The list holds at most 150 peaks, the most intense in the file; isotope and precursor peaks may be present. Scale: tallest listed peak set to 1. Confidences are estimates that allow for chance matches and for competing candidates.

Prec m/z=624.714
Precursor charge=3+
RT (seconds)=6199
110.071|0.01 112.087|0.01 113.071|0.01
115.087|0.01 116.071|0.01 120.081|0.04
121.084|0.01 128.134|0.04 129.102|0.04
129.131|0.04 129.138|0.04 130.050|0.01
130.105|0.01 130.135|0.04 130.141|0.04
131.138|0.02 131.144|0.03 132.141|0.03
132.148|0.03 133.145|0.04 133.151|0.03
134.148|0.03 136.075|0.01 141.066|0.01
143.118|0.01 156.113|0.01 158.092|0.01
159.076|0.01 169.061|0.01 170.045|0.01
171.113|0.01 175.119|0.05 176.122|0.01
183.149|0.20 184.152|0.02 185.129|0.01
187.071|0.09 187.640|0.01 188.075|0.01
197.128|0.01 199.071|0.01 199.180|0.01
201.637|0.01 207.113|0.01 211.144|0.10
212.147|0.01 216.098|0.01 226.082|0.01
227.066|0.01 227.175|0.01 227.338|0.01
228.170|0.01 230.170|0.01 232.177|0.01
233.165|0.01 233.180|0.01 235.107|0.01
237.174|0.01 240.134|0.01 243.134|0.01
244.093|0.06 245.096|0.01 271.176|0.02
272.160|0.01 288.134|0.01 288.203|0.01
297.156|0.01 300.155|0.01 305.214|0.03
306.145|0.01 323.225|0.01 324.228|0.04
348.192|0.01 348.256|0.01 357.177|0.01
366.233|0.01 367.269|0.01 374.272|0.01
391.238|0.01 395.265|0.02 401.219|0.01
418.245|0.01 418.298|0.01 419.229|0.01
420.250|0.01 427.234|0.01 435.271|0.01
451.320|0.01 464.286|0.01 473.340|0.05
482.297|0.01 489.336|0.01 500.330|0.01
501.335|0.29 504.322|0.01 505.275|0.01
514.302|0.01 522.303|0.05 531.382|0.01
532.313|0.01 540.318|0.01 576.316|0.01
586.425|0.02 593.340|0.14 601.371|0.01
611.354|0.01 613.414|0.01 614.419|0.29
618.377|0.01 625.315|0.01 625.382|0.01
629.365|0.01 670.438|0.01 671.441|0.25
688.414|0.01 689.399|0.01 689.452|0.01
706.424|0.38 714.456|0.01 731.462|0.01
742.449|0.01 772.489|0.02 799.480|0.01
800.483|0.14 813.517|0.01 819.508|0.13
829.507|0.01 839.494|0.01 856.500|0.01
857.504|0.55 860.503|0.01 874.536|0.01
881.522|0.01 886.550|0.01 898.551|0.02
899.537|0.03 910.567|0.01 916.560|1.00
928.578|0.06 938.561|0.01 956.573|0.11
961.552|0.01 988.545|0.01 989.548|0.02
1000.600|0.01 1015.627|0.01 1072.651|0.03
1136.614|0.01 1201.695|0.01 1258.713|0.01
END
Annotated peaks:
m/z 112.087: imm R-NH3
m/z 120.081: imm F
m/z 121.084: imm F iso1
m/z 128.134: reporter ion
m/z 129.131: reporter ion
m/z 129.138: reporter ion
m/z 130.135: reporter ion
m/z 130.141: reporter ion
m/z 131.138: reporter ion
m/z 131.144: reporter ion
m/z 132.141: reporter ion
m/z 132.148: reporter ion
m/z 133.145: reporter ion
m/z 133.151: reporter ion
m/z 134.148: reporter ion
m/z 141.066: internal-AS-H2O
m/z 143.118: internal-LG-CO
m/z 158.092: y1-NH3
m/z 159.076: internal-AS
m/z 169.061: internal-GE-H2O
m/z 171.113: internal-LG
m/z 175.119: y1
m/z 176.122: y1 iso1
m/z 183.149: internal-PI-CO
m/z 184.152: internal-PI-CO iso1
m/z 185.129: internal-LA
m/z 187.071: internal-GE
m/z 188.075: internal-GE iso1
m/z 197.128: internal-VP
m/z 199.180: internal-IL-CO
m/z 207.113: internal-SF-CO
m/z 211.144: internal-PI
m/z 212.147: internal-PI iso1
m/z 226.082: internal-GEG-H2O
m/z 227.175: internal-IL
m/z 235.107: internal-SF
m/z 244.093: internal-GEG
m/z 245.096: internal-GEG iso1
m/z 271.176: y2-NH3
m/z 272.160: internal-LAS
m/z 288.134: internal-ASF-H2O
m/z 288.203: y2
m/z 300.155: internal-LGE
m/z 305.214: whole tag
m/z 306.145: internal-ASF
m/z 324.228: internal-PIL
m/z 348.192: internal-SFL
m/z 357.177: internal-LGEG
m/z 374.272: a1
m/z 395.265: internal-PILA
m/z 418.245: y3-NH3
m/z 419.229: internal-LASF
m/z 435.271: y3
m/z 473.340: a2
m/z 482.297: internal-PILAS
m/z 501.335: b2
m/z 505.275: y4-NH3
m/z 522.303: y4
m/z 576.316: y5-NH3
m/z 586.425: a3
m/z 593.340: y5
m/z 614.419: b3
m/z 629.365: internal-PILASF
m/z 671.441: b4
m/z 688.414: y6-H2O
m/z 689.399: y6-NH3
m/z 706.424: y6
m/z 772.489: a5
m/z 800.483: b5
m/z 819.508: y7
m/z 829.507: a6
m/z 839.494: b6-H2O
m/z 857.504: b6
m/z 898.551: y8-H2O
m/z 899.537: y8-NH3
m/z 916.560: y8
m/z 928.578: a7
m/z 938.561: b7-H2O
m/z 956.573: b7
m/z 1015.627: y9
m/z 1072.651: y10
m/z 1201.695: y11
m/z 1258.713: y12
Sequence: (+304.21)-PVLGEGVPILASFLR
Confidence: confident, 99%
Mods: a TMTpro tag on the N-terminus
Molecular formula: C82[13C]7H147N19[15N]2O22
Calculated mass: 1871.1205 Da
Bonds covered: 13 of 14
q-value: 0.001
Source protein: Cullin-associated NEDD8-dissociated protein 1 (Cand1, P97536)
Residues: 646-660
Neutral mass: 1871.120 Da

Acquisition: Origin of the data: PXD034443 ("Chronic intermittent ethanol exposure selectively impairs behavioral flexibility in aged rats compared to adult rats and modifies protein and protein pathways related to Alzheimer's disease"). The sample derives from Rattus norvegicus. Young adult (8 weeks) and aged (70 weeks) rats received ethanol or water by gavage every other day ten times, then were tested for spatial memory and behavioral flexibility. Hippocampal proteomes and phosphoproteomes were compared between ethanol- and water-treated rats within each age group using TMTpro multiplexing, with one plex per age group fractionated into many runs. Conditions of this sample: material: hippocampus; time: aged (70 weeks old at start); tmt mix: ethanol gavage and water gavage rats; fraction: 23. enzyme=trypsin. Acquisition was done on Q Exactive HF.